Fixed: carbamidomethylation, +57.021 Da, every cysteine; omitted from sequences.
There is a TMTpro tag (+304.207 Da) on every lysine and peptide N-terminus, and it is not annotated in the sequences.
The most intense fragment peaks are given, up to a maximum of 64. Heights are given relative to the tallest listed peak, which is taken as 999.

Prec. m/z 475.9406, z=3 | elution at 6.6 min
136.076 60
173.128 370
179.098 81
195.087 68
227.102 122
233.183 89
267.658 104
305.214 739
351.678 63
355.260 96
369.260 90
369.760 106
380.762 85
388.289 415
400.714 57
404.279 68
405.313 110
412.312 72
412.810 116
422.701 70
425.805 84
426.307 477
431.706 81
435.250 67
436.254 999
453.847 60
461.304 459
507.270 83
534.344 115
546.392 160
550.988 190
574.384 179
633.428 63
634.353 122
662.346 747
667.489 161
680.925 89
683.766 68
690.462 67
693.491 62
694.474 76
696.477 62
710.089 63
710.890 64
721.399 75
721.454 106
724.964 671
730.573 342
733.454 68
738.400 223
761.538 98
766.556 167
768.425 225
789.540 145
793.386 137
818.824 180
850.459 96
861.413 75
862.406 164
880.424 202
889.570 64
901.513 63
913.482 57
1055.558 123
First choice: unassigned
Observed mass: 1424.800 Da

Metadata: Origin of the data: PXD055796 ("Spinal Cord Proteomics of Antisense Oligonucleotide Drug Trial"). Derived from Homo sapiens. Sample conditions: run type: fraction series; material: spinal cord tissue; extract: high-pH reversed-phase peptide fraction; fraction: 28. The protein sample was treated with trypsin for digestion. MS2 spectra: HCD, acquired on Orbitrap Astral.